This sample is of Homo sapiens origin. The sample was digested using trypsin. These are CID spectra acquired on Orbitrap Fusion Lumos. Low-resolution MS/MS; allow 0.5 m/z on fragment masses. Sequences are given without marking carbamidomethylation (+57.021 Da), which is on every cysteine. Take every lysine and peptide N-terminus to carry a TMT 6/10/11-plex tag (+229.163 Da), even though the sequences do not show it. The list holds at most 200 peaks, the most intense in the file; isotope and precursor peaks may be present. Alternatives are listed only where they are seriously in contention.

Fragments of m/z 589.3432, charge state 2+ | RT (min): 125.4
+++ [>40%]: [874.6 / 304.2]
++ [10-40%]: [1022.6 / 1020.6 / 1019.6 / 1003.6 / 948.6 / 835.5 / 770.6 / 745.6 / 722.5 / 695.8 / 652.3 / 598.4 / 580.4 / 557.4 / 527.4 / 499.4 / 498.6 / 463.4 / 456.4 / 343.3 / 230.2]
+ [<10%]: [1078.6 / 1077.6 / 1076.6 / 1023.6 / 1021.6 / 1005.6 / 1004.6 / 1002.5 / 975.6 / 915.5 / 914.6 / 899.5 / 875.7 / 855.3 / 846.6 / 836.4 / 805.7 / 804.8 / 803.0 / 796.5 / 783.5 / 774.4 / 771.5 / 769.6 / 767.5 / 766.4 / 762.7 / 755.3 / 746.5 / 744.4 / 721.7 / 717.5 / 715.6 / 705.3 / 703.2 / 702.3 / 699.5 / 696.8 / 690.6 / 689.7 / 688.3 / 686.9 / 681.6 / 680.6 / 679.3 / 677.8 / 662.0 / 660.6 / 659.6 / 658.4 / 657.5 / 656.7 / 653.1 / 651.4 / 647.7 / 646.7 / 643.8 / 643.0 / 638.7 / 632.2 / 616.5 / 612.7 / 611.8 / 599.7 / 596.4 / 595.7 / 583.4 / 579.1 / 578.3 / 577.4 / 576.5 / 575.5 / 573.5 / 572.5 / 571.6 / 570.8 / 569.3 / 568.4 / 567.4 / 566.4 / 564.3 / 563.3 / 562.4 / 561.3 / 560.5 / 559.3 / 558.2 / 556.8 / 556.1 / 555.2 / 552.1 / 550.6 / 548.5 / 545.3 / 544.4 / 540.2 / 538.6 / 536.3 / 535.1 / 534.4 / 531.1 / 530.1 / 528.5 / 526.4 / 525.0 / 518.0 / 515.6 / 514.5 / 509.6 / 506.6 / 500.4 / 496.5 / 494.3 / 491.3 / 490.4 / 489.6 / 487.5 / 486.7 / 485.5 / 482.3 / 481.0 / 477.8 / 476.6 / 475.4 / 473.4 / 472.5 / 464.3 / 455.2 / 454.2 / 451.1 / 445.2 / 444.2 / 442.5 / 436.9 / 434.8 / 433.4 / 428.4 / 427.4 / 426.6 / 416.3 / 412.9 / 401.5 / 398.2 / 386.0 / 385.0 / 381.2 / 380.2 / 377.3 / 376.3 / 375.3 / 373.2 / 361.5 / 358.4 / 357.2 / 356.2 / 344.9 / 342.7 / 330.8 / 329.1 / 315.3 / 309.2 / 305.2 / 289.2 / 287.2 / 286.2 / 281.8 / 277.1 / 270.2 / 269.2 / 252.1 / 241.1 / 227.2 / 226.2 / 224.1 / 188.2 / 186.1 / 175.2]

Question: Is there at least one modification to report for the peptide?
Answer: Modifications to report: none.

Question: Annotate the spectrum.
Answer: 175.2 y1, 304.2 y2, 651.4 y5, 722.5 y6, 835.5 y7, 343.3 b1, 456.4 b2, 527.4 b3, 598.4 b4, 745.6 b5, 874.6 b6, 1003.6 b7, 286.2 y2-H2O, 287.2 y2-NH3, 315.3 a1, 428.4 a2, 717.5 a5, 846.6 a6, 975.6 a7, 528.5 b3+i, 746.5 b5+i, 836.4 y7+i, 875.7 b6+i, 1004.6 b7+i

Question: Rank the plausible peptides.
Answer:
* LLAAFEER	secure

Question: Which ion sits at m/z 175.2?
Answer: Identity of m/z 175.2: y1 - the last residue (R), charge 1+.

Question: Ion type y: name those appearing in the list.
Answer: y1, y2, y5, y6 and y7.

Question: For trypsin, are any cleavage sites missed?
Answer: Missed sites: 0.